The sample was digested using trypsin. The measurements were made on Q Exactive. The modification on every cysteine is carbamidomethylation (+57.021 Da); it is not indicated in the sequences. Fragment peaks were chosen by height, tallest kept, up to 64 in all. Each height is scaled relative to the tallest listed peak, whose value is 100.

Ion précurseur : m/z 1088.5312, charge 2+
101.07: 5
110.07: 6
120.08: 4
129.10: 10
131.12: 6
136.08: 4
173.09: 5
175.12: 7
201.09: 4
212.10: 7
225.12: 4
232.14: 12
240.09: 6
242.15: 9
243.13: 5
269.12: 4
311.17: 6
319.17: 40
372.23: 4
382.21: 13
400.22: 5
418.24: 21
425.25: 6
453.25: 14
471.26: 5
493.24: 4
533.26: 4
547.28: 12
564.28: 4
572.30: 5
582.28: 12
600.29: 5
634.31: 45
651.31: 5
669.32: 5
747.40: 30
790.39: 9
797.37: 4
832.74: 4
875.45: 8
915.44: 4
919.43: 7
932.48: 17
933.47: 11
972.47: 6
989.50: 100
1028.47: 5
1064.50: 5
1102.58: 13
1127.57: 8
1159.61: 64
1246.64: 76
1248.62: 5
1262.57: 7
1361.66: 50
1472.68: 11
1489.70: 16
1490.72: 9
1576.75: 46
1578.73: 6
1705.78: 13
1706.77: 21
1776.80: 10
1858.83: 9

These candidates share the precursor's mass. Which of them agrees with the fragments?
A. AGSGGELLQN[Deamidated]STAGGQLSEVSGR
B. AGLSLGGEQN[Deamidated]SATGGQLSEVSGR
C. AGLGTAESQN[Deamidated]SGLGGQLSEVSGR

C, peptide AGLGTAESQN[Deamidated]SGLGGQLSEVSGR.

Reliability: confident
Matched peaks:
101.07  a(2)
173.09  TA internal
175.12  y(1)
201.09  AE internal
232.14  y(2)
242.15  b(3)
319.17  y(3)
372.23  a(5)
382.21  b(5)-H2O
400.22  b(5)
418.24  y(4)
453.25  b(6)-H2O
471.26  b(6)
547.28  y(5)
572.30  a(7)
582.28  b(7)-H2O
600.29  b(7)
634.31  y(6)
669.32  b(8)-H2O
747.40  y(7)
797.37  b(9)-H2O
875.45  y(8)
915.44  y(9)-NH3
932.48  y(9)
972.47  y(10)-NH3
989.50  y(10)
1102.58  y(11)
1159.61  y(12)
1246.64  y(13)
1361.66  y(14)
1472.68  y(15)-NH3
1489.70  y(15)
1576.75  y(16)
1705.78  y(17)
1776.80  y(18)